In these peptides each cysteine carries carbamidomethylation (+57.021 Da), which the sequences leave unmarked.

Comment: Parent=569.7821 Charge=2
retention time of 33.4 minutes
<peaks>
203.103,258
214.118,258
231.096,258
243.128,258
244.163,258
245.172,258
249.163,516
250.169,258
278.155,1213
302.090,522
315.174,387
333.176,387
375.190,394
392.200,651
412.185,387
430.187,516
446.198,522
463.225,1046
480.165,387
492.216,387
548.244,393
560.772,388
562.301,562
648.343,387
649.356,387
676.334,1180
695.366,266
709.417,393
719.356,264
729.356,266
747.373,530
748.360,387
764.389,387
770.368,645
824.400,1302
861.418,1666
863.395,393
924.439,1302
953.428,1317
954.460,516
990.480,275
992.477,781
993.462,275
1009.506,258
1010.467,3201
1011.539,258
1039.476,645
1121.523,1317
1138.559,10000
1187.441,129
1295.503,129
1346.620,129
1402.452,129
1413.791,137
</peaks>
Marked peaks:
  278.155 y2
  392.200 y3
  562.301 y5
  824.400 y7
  953.428 y8
  1010.467 y9
  315.174 b3
  430.187 b4
  676.334 b6
  747.373 b7
  861.418 b8
  412.185 b4-H2O
  729.356 b7-H2O
  648.343 a6
  560.772 precursor-H2O++
  1138.559 precursor
Sequences that fit:
1. KGEDFVANMK | confident, 99%
Modifications: none
Elemental formula: C49H79N13O16S
Calculated mass: 1137.5488 Da
Mass error: +0.7 ppm
Observed mass: 1137.550 Da
Order taken from the database: M9-K10

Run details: Source organism: Oncorhynchus mykiss. Sample conditions: material: posterior intestinal mucosa; treatment: mock exposure (sterile tryptic soya broth); time: 3 days post exposure; extract: FASP tryptic digest. The protease here was trypsin. Spectra from TripleTOF 5600.